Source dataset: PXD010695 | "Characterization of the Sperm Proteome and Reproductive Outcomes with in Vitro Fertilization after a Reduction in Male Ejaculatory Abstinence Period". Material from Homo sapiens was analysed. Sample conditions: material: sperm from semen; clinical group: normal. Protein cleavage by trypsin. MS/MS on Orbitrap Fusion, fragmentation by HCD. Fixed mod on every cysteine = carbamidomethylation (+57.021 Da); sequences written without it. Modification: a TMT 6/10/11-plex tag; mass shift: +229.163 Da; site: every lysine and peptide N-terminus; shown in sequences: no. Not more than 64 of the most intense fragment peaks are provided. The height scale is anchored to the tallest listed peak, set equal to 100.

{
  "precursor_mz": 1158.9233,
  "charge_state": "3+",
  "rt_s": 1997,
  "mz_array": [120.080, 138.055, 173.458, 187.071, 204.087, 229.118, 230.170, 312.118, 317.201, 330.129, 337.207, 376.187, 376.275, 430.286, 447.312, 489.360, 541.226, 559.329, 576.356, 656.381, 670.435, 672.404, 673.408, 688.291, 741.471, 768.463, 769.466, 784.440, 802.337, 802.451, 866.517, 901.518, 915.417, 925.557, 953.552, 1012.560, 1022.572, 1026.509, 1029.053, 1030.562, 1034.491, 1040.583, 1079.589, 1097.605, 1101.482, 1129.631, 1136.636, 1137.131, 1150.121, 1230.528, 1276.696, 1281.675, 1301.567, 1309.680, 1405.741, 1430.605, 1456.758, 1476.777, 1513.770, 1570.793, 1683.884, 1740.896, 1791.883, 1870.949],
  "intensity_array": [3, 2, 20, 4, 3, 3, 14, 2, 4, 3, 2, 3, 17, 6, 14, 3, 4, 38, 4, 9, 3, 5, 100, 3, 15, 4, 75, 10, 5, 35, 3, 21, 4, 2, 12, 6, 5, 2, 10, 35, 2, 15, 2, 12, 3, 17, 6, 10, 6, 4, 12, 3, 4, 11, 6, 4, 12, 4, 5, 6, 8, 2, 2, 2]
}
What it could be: {"SLEPLPSSGPDFGGLGEEAEFVEVEPEAK": "99%"}
Modified residues: only the fixed ones; Precursor error: -0.4 ppm; Intensity explained: 83%; Protein match: Sorting and assembly machinery component 50 homolog (SAMM50, Q9Y512); Taxon: Homo sapiens; Precursor neutral mass: 3473.748 Da; Residues the ladder does not order: P10-D11
Fragment matches:
  376.28 y1
  447.31 y2
  576.36 y3
  673.41 y4
  337.21 y4 2+
  802.45 y5
  901.52 y6
  1030.56 y7
  1129.63 y8
  1276.70 y9
  1405.74 y10
  1476.78 y11
  1791.88 y14
  317.20 b1
  430.29 b2
  559.33 b3
  656.38 b4
  769.47 b5
  866.52 b6
  953.55 b7
  1040.58 b8
  1097.61 b9
  1309.68 b11
  1456.76 b12
  1513.77 b13
  1570.79 b14
  1683.88 b15
  1740.90 b16
  784.44 y5-H2O
  1022.57 b8-H2O
  1079.59 b9-H2O
  741.47 a5
  925.56 a7
  187.07 int GE
  229.12 int VE
  312.12 int EEA-H2O
  330.13 int EEA
  376.19 int EFV
  541.23 int PSSGPD
  120.08 F immonium
  230.17 whole tag